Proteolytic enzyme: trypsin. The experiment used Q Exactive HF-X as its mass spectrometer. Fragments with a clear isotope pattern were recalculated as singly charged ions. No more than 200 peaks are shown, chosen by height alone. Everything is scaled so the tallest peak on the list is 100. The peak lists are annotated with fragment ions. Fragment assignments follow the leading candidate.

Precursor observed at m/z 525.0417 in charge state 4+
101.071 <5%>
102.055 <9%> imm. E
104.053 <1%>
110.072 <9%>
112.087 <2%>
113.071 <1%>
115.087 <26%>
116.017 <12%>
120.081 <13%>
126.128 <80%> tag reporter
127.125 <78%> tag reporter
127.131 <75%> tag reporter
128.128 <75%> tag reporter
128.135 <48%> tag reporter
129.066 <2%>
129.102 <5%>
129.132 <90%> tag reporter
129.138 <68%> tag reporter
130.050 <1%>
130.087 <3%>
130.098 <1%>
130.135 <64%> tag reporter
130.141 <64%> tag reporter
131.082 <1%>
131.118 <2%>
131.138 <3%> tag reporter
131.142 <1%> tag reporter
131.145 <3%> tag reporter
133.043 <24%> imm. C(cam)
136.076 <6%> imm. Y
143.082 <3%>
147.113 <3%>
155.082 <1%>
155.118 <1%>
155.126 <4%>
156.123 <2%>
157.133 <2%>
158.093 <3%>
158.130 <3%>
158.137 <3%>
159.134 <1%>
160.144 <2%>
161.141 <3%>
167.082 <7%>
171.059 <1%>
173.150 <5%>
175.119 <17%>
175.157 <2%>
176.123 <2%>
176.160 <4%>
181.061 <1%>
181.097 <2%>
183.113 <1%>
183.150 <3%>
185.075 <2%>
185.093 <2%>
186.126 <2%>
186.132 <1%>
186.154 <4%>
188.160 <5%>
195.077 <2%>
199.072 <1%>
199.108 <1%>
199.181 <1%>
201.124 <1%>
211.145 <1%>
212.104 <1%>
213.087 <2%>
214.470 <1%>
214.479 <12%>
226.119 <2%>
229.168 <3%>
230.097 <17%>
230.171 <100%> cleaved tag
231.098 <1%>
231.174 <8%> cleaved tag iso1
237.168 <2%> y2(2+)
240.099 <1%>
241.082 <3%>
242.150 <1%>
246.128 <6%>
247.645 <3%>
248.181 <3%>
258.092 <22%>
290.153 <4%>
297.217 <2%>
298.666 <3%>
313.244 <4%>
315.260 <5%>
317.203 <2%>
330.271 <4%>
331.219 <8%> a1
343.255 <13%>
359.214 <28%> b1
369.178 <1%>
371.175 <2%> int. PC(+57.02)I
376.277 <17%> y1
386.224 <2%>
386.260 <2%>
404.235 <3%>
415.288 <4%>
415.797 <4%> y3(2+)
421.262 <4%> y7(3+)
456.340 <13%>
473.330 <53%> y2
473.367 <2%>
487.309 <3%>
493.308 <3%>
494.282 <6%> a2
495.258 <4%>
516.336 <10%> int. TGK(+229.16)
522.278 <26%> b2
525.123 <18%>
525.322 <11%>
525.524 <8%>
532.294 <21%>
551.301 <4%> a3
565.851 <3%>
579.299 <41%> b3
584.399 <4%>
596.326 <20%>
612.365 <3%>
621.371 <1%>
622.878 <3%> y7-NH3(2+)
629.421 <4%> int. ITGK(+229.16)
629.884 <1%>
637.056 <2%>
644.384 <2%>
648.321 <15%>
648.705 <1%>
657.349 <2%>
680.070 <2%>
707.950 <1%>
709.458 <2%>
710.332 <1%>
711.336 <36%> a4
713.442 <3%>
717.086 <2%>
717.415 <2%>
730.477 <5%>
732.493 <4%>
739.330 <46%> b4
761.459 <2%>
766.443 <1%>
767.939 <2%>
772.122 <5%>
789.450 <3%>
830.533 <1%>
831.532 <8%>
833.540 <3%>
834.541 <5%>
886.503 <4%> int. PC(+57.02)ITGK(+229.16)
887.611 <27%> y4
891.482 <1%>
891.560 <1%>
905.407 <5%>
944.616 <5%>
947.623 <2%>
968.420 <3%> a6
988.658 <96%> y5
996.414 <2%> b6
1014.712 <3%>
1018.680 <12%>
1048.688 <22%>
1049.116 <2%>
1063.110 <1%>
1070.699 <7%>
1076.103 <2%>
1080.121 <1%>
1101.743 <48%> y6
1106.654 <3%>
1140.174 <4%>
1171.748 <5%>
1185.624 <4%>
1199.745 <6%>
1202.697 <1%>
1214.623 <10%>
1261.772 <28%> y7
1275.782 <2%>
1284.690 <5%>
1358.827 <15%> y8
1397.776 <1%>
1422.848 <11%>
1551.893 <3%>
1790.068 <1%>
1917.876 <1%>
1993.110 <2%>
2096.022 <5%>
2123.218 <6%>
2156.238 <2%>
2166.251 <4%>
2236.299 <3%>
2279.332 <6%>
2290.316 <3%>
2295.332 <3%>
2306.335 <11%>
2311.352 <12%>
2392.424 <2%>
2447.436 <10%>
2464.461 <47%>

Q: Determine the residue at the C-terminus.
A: K, that is, lysine.

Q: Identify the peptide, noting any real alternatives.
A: (+229.16)-EYGC(+57.02)PC(+57.02)ITGK(+229.16)PK(+229.16) - high

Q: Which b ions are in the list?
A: b1, b2, b3, b4 and b6.

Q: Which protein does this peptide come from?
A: Elongation factor G, mitochondrial (GFM1, Q96RP9), residues 511 to 522.

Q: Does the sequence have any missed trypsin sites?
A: Zero.

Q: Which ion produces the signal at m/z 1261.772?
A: The peak at m/z 1261.772 comes from y7, that is, the last 7 residues (CITGKPK), charge 1+.